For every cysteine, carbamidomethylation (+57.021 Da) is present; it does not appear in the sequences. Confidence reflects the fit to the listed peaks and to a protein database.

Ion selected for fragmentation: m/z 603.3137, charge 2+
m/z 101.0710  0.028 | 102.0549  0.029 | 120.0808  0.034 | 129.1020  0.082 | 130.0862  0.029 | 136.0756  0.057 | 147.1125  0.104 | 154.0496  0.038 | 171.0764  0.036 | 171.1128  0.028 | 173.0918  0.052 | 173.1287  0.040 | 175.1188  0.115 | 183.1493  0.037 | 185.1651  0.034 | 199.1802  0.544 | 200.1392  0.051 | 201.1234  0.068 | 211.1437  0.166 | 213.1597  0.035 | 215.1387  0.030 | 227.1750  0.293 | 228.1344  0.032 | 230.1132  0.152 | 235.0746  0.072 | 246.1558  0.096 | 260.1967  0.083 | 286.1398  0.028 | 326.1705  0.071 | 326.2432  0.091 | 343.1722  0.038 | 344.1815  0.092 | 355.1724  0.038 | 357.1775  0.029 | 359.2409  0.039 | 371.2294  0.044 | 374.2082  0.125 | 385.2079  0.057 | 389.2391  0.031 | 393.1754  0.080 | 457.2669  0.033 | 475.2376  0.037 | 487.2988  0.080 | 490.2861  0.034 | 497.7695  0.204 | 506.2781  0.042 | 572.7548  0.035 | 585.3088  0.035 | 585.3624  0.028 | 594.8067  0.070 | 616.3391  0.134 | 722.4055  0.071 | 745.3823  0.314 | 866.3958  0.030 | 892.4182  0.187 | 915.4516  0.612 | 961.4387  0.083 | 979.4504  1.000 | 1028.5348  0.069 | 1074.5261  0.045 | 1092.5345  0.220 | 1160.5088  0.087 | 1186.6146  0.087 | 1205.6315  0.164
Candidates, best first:
1. ILSM(+15.99)EEQIAR | high
Error: +0.6 ppm
Cleavages seen: 9 of 9
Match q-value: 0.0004
Measured neutral mass: 1204.613 Da
Identified fragments: 175.1188 -> y1, 246.1558 -> y2, 359.2409 -> y3, 487.2988 -> y4, 616.3391 -> y5, 745.3823 -> y6, 892.4182 -> y7, 979.4504 -> y8, 1092.5345 -> y9, 227.1750 -> b2, 915.4516 -> y8-CH4SO, 961.4387 -> y8-H2O, 1028.5348 -> y9-CH4SO, 1074.5261 -> y9-H2O, 199.1802 -> a2, 173.1287 -> int LS-CO, 201.1234 -> int LS, 235.0746 -> int SM(+15.99), 101.0710 -> immonium Q, 102.0549 -> immonium E

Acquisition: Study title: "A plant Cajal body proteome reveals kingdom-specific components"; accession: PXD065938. Sampled organism(s): Nicotiana benthamiana. Sample conditions: material: leaf nuclear fractions and isolated Cajal bodies; extract: fluorescence-activated sorted nuclei and particles, crosslink reversed; method: label-free, Orbitrap Exploris 480, top20 HCD; pooled peak list. The digest was prepared with trypsin. Note that fragments of known charge are reported as if singly charged.